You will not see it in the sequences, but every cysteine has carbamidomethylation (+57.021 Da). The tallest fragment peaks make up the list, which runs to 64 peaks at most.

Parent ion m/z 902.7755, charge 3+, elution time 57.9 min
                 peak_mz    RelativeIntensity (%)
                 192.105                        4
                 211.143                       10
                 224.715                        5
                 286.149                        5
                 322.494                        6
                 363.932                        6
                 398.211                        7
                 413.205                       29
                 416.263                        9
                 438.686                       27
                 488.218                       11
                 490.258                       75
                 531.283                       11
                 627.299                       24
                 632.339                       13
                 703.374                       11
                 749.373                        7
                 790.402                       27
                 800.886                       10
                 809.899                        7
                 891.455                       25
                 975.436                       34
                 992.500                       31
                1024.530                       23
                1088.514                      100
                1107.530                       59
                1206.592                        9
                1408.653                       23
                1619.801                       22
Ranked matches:
1) M(ox)DTNRNQVLPLSDVDTTSATDIQR [0.99]
PTMs: oxidation on M1 | Theoretical neutral mass: 2705.2926 Da | Share of listed intensity explained: 75% | Backbone bonds with an ion: 13 of 23 | Protein: FAST kinase domain-containing protein 2, mitochondrial (FASTKD2, Q9NYY8) | Position in protein: 610-633 | Organism: Homo sapiens | Measured neutral mass: 2705.305 Da | Order not shown by the fragments: M1-Q7, P10-L11, S12-D13, I22-R24
Marked peaks: 211.143 is internal-LP; 286.149 is y(2)-NH3; 413.205 is internal-PLSD; 416.263 is y(3); 438.686 is b(7)^2; 488.218 is b(8)^2; 531.283 is y(4); 627.299 is internal-PLSDVD; 632.339 is y(5); 703.374 is y(6); 790.402 is y(7); 800.886 is y(15)-H2O^2; 809.899 is y(15)^2; 891.455 is y(8); 975.436 is b(8); 992.500 is y(9); 1088.514 is b(9); 1107.530 is y(10); 1206.592 is y(11); 1408.653 is y(13)

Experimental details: The sample material stems from Homo sapiens. Proteolytic enzyme: trypsin. The method of fragmentation was HCD.